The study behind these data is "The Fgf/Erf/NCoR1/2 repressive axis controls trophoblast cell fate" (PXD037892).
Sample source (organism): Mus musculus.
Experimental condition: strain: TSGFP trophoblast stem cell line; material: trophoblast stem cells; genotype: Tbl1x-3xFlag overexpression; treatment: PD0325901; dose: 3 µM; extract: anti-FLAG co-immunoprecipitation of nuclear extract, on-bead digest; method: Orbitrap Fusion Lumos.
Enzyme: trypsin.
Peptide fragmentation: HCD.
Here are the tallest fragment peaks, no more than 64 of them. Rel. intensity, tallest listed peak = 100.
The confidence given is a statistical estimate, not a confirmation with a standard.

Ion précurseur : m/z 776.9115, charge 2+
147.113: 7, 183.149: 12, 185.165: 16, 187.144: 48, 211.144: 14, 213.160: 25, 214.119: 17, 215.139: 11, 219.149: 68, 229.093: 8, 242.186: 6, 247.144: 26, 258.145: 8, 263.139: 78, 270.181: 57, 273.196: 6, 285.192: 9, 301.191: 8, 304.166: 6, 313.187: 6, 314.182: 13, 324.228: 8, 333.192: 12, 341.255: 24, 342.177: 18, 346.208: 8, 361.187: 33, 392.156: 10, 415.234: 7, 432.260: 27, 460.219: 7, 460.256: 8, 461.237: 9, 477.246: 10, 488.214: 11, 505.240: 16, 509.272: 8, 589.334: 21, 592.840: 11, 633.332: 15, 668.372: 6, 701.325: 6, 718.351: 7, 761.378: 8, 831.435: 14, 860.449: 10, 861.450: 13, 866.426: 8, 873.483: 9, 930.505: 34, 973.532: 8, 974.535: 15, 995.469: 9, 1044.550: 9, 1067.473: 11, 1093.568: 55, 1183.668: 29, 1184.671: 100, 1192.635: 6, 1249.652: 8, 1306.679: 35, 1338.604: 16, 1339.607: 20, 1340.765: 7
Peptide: FVGGVYGGNIKPTPF
Match confidence: confident, 99%
PTMs: none
Calculated mass: 1551.8086 Da
Mass error: -0.1 ppm
Protein: Pre-mRNA-splicing factor 38A (Prpf38a, Q4FK66)
Residues: 56-70
Measured neutral mass: 1551.808 Da
Specificity: one end was not made by the enzyme
Fragment matches: y2 (263.139) | y4 (461.237) | y5 (589.334) | y8 (873.483) | y9 (930.505) | y10 (1093.568) | y11 (1192.635) | y12 (1249.652) | y13 (1306.679) | b2 (247.144) | b3 (304.166) | b4 (361.187) | b5 (460.256) | a2 (219.149) | a4 (333.192) | a5 (432.260) | int VGG (214.119) | int GGN (229.093) | int VGGV (313.187) | int GGNI (342.177) | int YGGN (392.156)